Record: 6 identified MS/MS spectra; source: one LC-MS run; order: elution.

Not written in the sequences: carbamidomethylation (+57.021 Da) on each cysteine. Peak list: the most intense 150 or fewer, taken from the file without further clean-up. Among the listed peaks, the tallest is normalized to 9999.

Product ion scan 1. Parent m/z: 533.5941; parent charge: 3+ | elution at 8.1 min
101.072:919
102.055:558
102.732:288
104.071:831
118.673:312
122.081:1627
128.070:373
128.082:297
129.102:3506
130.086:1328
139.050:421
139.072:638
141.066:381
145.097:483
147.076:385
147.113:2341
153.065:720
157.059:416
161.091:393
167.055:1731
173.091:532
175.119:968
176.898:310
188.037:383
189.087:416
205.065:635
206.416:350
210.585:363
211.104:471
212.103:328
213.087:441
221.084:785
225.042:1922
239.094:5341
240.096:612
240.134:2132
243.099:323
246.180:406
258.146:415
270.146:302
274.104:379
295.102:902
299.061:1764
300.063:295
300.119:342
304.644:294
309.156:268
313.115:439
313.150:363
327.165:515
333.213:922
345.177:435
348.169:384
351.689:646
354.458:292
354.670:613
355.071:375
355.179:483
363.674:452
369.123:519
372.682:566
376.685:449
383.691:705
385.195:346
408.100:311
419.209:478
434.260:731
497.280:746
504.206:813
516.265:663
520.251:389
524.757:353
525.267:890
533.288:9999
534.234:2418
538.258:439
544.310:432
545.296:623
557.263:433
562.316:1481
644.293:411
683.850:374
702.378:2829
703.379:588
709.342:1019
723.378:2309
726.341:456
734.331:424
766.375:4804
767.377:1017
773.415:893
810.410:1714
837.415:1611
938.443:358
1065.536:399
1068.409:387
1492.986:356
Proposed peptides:
1) QKETSSTAGM[+15.9949]QTSVK - 99%
Chemical formula: C63H111N19O27S; Theoretical neutral mass: 1597.7618 Da; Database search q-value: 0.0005; Order taken from the database: Q1-S6
Assigned peaks:
101.072 → a1
102.055 → immonium E
129.102 → y1-H2O
130.086 → y1-NH3
147.113 → y1
240.134 → b2-NH3
246.180 → y2
333.213 → y3
351.689 → y7-CH4SO²⁺
355.179 → y6²⁺
372.682 → b7-H2O²⁺
383.691 → y7²⁺
419.209 → y8²⁺
434.260 → y4
544.310 → y5-H2O
545.296 → y5-NH3
557.263 → b5-NH3
562.316 → y5
644.293 → b6-NH3
702.378 → y7-CH4SO
703.379 → y7-CH4SO isotope
709.342 → y6
766.375 → y7
767.377 → y7 isotope
773.415 → y8-CH4SO
837.415 → y8
938.443 → y9

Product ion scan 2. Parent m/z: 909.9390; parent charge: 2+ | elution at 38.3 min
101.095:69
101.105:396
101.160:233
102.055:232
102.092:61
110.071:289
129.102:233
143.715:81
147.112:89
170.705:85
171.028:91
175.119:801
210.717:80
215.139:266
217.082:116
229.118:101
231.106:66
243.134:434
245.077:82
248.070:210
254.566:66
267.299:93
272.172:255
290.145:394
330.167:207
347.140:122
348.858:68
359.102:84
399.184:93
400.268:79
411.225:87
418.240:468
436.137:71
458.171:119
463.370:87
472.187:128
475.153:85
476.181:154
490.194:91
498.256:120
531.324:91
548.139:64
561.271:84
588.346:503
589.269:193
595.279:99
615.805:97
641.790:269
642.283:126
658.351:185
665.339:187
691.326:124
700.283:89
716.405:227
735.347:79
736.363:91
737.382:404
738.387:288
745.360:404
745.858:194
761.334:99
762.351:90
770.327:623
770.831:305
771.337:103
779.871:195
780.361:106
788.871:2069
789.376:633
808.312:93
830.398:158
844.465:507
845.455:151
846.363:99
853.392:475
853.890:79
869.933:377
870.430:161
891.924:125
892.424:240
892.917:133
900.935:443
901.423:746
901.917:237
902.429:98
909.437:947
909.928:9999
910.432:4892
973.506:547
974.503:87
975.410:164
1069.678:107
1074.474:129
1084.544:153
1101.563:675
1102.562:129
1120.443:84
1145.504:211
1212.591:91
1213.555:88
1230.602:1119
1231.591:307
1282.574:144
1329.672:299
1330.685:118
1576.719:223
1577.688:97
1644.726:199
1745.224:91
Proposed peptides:
1) LESCVEQEQQGLKDR - 99%
Chemical formula: C73H123N23O29S; Theoretical neutral mass: 1817.8578 Da; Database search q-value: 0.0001; Order taken from the database: none
Assigned peaks:
102.055 → immonium E
175.119 → y1
215.139 → a2
217.082 → internal ES
229.118 → internal VE
243.134 → b2
248.070 → internal SC
290.145 → y2
330.167 → b3
347.140 → internal SCV
418.240 → y3
472.187 → b4-H2O
476.181 → internal ESCV
490.194 → b4
531.324 → y4
561.271 → a5
588.346 → y5
589.269 → b5
615.805 → y10²⁺
665.339 → y11²⁺
716.405 → y6
745.360 → y12²⁺
745.858 → y12²⁺ isotope
779.871 → y13-H2O²⁺
780.361 → y13-NH3²⁺
788.871 → y13²⁺
789.376 → y13²⁺ isotope
844.465 → y7
846.363 → b7
853.392 → y14²⁺
853.890 → y14²⁺ isotope
900.935 → parent-H2O²⁺
901.423 → parent-NH3²⁺
901.917 → parent-NH3²⁺ isotope
973.506 → y8
974.503 → y8 isotope
975.410 → b8
1084.544 → y9-NH3
1101.563 → y9
1102.562 → y9 isotope
1212.591 → y10-H2O
1230.602 → y10
1329.672 → y11
1330.685 → y11 isotope
1576.719 → y13

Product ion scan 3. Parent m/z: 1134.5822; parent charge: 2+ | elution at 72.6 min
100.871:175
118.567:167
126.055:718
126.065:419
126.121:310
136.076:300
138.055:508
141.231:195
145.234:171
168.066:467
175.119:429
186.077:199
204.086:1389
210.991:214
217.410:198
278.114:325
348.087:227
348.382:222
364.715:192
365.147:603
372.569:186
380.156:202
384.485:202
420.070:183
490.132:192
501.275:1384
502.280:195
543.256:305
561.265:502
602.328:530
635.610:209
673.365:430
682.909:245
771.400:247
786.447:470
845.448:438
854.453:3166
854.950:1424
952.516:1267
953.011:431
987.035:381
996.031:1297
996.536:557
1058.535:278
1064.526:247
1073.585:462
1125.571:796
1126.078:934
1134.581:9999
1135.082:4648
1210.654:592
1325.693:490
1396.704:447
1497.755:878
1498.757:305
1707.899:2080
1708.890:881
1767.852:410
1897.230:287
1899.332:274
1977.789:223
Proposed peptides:
1) YNSPVPITADHTSVLATPQTR - 99%
Chemical formula: C99H158N28O33; Theoretical neutral mass: 2267.1546 Da; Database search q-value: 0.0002; Order taken from the database: Y1-N2, P4-V5, P6-I7, T12-V14, P18-T20
Assigned peaks:
136.076 → immonium Y
175.119 → y1
278.114 → b2
365.147 → b3
501.275 → y4
502.280 → y4 isotope
543.256 → b5-H2O
561.265 → b5
602.328 → y5
673.365 → y6
771.400 → b7
786.447 → y7
845.448 → y16-H2O²⁺
854.453 → y16²⁺
854.950 → y16²⁺ isotope
952.516 → y18²⁺
953.011 → y18²⁺ isotope
987.035 → y19-H2O²⁺
996.031 → y19²⁺
996.536 → y19²⁺ isotope
1058.535 → b10
1073.585 → y10
1125.571 → parent-H2O²⁺
1126.078 → parent-H2O²⁺ isotope
1134.581 → parent²⁺
1135.082 → parent²⁺ isotope
1210.654 → y11
1325.693 → y12
1396.704 → y13
1497.755 → y14
1498.757 → y14 isotope
1707.899 → y16
1708.890 → y16 isotope

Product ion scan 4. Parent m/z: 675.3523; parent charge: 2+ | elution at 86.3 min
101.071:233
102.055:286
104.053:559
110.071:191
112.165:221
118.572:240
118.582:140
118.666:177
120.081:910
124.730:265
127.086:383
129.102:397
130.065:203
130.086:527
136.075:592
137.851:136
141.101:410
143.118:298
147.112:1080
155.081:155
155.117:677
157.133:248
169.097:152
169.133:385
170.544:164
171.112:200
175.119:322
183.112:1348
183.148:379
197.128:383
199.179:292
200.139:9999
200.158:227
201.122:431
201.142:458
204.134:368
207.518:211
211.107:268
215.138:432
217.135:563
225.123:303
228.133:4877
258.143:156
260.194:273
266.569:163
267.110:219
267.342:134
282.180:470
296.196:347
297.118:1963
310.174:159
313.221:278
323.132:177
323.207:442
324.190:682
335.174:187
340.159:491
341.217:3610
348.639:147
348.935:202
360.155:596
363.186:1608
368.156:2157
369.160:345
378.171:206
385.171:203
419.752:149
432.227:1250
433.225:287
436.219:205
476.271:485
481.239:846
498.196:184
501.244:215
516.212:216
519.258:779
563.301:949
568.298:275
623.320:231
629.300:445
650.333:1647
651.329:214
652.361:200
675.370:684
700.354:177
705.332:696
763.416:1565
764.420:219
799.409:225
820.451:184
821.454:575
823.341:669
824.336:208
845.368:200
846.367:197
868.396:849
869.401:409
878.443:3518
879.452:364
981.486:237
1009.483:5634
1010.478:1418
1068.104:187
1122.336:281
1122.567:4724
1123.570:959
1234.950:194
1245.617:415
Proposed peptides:
1) NLLMDLSSISEK - 99%
Chemical formula: C57H100N14O21S; Theoretical neutral mass: 1348.6908 Da; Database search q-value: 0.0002; Order taken from the database: N1-L2, S10-E11
Assigned peaks:
102.055 → immonium E
104.053 → immonium M
129.102 → y1-H2O
130.086 → y1-NH3
147.112 → y1
183.112 → internal LS-H2O
200.139 → a2
201.122 → internal LS
201.142 → a2 isotope
211.107 → b2-NH3
228.133 → b2
258.143 → y2-H2O
313.221 → a3
323.207 → b3-H2O
324.190 → b3-NH3
341.217 → b3
360.155 → internal LMD
363.186 → y3
476.271 → y4
563.301 → y5
650.333 → y6
763.416 → y7
764.420 → y7 isotope
878.443 → y8
879.452 → y8 isotope
1009.483 → y9
1010.478 → y9 isotope
1122.567 → y10
1123.570 → y10 isotope

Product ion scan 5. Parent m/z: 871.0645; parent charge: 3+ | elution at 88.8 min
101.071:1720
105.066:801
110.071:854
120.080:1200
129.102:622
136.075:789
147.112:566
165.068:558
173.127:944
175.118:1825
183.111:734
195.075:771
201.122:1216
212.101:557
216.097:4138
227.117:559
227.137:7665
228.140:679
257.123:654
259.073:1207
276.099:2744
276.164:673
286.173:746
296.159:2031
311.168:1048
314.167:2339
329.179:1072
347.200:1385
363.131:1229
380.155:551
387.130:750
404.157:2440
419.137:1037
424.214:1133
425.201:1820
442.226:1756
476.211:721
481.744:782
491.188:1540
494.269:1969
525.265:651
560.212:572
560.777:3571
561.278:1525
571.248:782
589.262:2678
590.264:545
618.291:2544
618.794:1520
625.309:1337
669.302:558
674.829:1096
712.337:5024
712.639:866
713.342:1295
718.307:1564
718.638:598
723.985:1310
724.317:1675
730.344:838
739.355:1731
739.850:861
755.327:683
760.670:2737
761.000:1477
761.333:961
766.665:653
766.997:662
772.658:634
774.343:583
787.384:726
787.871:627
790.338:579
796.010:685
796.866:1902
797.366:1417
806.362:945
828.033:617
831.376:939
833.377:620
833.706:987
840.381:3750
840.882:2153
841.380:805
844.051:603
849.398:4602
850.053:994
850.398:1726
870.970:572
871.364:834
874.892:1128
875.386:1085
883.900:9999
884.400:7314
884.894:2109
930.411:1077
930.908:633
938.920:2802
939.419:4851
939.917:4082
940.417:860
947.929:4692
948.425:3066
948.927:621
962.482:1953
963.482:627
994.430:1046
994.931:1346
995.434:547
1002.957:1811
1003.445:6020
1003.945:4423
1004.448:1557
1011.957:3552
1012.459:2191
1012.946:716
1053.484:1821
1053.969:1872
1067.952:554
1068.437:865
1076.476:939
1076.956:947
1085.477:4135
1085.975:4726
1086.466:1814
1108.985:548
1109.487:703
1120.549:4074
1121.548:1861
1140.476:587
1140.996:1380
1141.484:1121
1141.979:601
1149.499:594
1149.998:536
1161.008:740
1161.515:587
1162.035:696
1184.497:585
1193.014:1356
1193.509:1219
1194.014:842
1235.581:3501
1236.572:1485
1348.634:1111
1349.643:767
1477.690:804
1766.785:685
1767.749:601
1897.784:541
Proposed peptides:
1) [+42.0106]-ALSQM[+15.9949]QQSSDEIDGTLHSMFATR - 99%
Chemical formula: C107H171N31O41S2; Theoretical neutral mass: 2610.1690 Da; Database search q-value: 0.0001; Order taken from the database: G14-T15
Assigned peaks:
101.071 → immonium Q
110.071 → immonium H
120.080 → immonium F
173.127 → internal LS-CO
175.118 → y1
183.111 → internal LS-H2O
201.122 → internal LS
216.097 → internal SQ
227.137 → b2
228.140 → b2 isotope
257.123 → internal QQ
276.099 → internal QM[+15.9949]
276.164 → y2
286.173 → a3
296.159 → b3-H2O
311.168 → internal LSQ-H2O
314.167 → b3
329.179 → internal LSQ
347.200 → y3
363.131 → internal SQM[+15.9949]
404.157 → internal QM[+15.9949]Q
419.137 → internal SSDE
424.214 → b4-H2O
425.201 → y7²⁺
442.226 → b4
476.211 → internal LSQM[+15.9949]
481.744 → y8²⁺
491.188 → internal SQM[+15.9949]Q
494.269 → y4
525.265 → b5-CH4SO
560.777 → y10²⁺
561.278 → y10²⁺ isotope
571.248 → b5-H2O
589.262 → b5
590.264 → b5 isotope
618.291 → y11²⁺
618.794 → y11²⁺ isotope
625.309 → y5
674.829 → y12²⁺
712.337 → y6
713.342 → y6 isotope
730.344 → y13-H2O²⁺
739.355 → y13²⁺
739.850 → y13²⁺ isotope
766.665 → y20³⁺
766.997 → y20³⁺ isotope
796.866 → y14²⁺
797.366 → y14²⁺ isotope
831.376 → y15-H2O²⁺
833.377 → y22³⁺
833.706 → y22³⁺ isotope
840.381 → y15²⁺
840.882 → y15²⁺ isotope
841.380 → y15²⁺ 2nd isotope
849.398 → y7
850.398 → y7 isotope
874.892 → y16-H2O²⁺
875.386 → y16-H2O²⁺ isotope
883.900 → y16²⁺
884.400 → y16²⁺ isotope
884.894 → y16²⁺ 2nd isotope
938.920 → y17-H2O²⁺
939.419 → y17-NH3²⁺
939.917 → y17-NH3²⁺ isotope
940.417 → y17-NH3²⁺ 2nd isotope
947.929 → y17²⁺
948.425 → y17²⁺ isotope
948.927 → y17²⁺ 2nd isotope
962.482 → y8
963.482 → y8 isotope
1002.957 → y18-H2O²⁺
1003.445 → y18-NH3²⁺
1003.945 → y18-NH3²⁺ isotope
1004.448 → y18-NH3²⁺ 2nd isotope
1011.957 → y18²⁺
1012.459 → y18²⁺ isotope
1076.476 → y19-H2O²⁺
1076.956 → y19-NH3²⁺
1085.477 → y19²⁺
1085.975 → y19²⁺ isotope
1120.549 → y10
1121.548 → y10 isotope
1140.996 → y20-NH3²⁺
1149.499 → y20²⁺
1149.998 → y20²⁺ isotope
1184.497 → y21-NH3²⁺
1193.014 → y21²⁺
1193.509 → y21²⁺ isotope
1194.014 → y21²⁺ 2nd isotope
1235.581 → y11
1477.690 → y13
1766.785 → y16

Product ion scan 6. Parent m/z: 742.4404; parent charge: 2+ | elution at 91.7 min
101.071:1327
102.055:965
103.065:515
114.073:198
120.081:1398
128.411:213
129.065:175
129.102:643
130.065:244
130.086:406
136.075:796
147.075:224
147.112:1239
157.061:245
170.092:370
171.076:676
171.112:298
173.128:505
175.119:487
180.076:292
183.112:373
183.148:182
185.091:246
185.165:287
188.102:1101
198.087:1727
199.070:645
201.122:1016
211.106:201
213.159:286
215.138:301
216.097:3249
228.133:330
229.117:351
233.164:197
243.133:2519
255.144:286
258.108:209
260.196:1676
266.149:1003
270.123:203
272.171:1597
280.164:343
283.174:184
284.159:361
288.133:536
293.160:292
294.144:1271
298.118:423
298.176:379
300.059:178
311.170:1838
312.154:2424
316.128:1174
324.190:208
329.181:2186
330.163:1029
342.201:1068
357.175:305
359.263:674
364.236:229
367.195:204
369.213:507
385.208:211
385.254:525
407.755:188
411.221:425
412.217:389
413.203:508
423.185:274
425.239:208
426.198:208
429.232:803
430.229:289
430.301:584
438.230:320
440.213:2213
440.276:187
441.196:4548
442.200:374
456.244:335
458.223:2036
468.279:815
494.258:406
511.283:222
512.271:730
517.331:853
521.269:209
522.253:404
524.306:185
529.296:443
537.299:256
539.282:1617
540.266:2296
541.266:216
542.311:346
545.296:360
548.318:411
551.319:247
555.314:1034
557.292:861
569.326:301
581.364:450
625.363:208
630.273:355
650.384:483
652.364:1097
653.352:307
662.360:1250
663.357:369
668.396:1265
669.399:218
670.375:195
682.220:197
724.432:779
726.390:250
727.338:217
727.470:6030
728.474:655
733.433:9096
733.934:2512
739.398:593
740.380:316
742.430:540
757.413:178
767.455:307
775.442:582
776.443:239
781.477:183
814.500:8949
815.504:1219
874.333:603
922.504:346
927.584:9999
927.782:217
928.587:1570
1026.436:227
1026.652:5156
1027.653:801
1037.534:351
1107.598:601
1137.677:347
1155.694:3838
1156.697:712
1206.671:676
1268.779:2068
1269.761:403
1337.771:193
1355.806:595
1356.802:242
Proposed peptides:
1) QSLEVLSPLSAVLK - 99%
Chemical formula: C67H118N16O21; Theoretical neutral mass: 1482.8657 Da; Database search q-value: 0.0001; Order taken from the database: P8-L9
Assigned peaks:
101.071 → a1
102.055 → immonium E
129.102 → y1-H2O
130.086 → y1-NH3
147.112 → y1
171.112 → internal AV
173.128 → internal SL-CO
183.112 → internal SL-H2O
185.091 → internal SP
185.165 → internal VL-CO
188.102 → a2
198.087 → b2-H2O
199.070 → b2-NH3
201.122 → internal SL
211.106 → internal EV-H2O
213.159 → internal VL
215.138 → internal LE-CO
216.097 → b2
229.117 → internal EV
243.133 → internal LE
260.196 → y2
280.164 → internal LSP-H2O
298.176 → internal LSP
311.170 → b3-H2O
312.154 → b3-NH3
324.190 → internal LEV-H2O
329.181 → b3
330.163 → internal SLE
342.201 → internal LEV
359.263 → y3
364.236 → y7²⁺
369.213 → internal PLSA
385.208 → internal SPLS
407.755 → y8²⁺
429.232 → internal SLEV
430.229 → a4
430.301 → y4
440.213 → b4-H2O
441.196 → b4-NH3
442.200 → b4-NH3 isotope
458.223 → b4
468.279 → internal PLSAV
517.331 → y5
529.296 → a5
539.282 → b5-H2O
540.266 → b5-NH3
541.266 → b5-NH3 isotope
557.292 → b5
581.364 → internal PLSAVL
652.364 → b6-H2O
653.352 → b6-NH3
670.375 → b6
727.470 → y7
728.474 → y7 isotope
733.433 → parent-H2O²⁺
733.934 → parent-H2O²⁺ isotope
739.398 → b7-H2O
740.380 → b7-NH3
757.413 → b7
814.500 → y8
815.504 → y8 isotope
927.584 → y9
928.587 → y9 isotope
1026.652 → y10
1027.653 → y10 isotope
1107.598 → b11-H2O
1137.677 → y11-H2O
1155.694 → y11
1156.697 → y11 isotope
1206.671 → b12-H2O
1268.779 → y12
1337.771 → b13
1355.806 → y13
1356.802 → y13 isotope

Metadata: The sample was taken from Marchantia polymorpha. Thalli with rhizoids ground, urea/DTT extraction, chloroform-methanol precipitation, trypsin digest; pooled library SCX StageTip fractionation; EASY-nLC 1200 C18 nanoLC, Q Exactive Plus, data-dependent Top15 HCD. Experimental condition: run type: fraction series; material: thallus with rhizoids; pooled conditions: Tak-1, Tak-2, Mpfer-1, Mpmri-1; extract: strong cation exchange fractionation; fraction: SCX fraction 6. The enzyme used for digestion was trypsin. Fragmentation: HCD; instrument: Q Exactive Plus.